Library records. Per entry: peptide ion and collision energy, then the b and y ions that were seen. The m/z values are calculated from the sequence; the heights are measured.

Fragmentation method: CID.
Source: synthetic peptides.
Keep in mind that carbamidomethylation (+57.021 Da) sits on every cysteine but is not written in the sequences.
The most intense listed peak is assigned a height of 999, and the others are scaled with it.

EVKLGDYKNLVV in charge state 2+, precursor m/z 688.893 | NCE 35
217.15 30 y2
229.12 20 b2
357.21 40 b3
467.26 50 b8(2+)
470.30 120 b4
510.79 20 y9(2+)
524.28 30 b9(2+)
527.32 30 b5
572.38 210 y5
574.84 210 y10(2+)
580.82 120 b10(2+)
624.37 380 y11(2+)
630.35 999 b11(2+)
642.35 220 b6
735.44 250 y6
805.41 60 b7
850.47 30 y7
907.49 220 y8
933.50 70 b8
1020.57 150 y9
1148.67 20 y10
1160.63 60 b10

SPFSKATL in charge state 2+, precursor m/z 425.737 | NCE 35
132.10 40 y1
185.09 210 b2
233.15 50 y2
304.19 10 y3
332.16 120 b3
333.69 440 y6(2+)
360.19 80 b7(2+)
382.22 999 y7(2+)
419.19 20 b4
432.28 70 y4
519.31 410 y5
547.29 40 b5
618.32 60 b6
666.38 689 y6
719.37 170 b7
763.43 10 y7

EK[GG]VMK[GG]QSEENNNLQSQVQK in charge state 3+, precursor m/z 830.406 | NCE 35
275.17 110 y2
359.20 10 y6(2+)
372.19 90 b2
374.24 310 y3
471.26 100 b3
472.76 50 y8(2+)
486.75 40 b6(2+)
502.30 220 y4
529.78 20 y9(2+)
530.27 20 b7(2+)
586.80 90 y10(2+)
589.33 999 y5
594.79 30 b8(2+)
602.30 50 b4
651.33 160 y11(2+)
659.31 60 b9(2+)
715.85 150 y12(2+)
716.33 40 b10(2+)
717.39 899 y6
759.36 210 y13(2+)
773.35 130 b11(2+)
830.47 10 y7
844.43 40 b5
886.92 210 b13(2+)
944.46 30 y15(2+)
944.52 759 y8
950.94 300 b14(2+)
972.49 60 b6
994.46 100 b15(2+)
1009.98 539 y16(2+)
1058.56 360 y9
1059.53 879 b7
1108.02 110 b17(2+)
1172.05 190 b18(2+)
1172.60 460 y10
1180.58 20 y18(2+)
1188.57 40 b8
1301.64 90 y11
1317.61 20 b9
1430.69 30 y12
1431.65 30 b10
1517.72 30 y13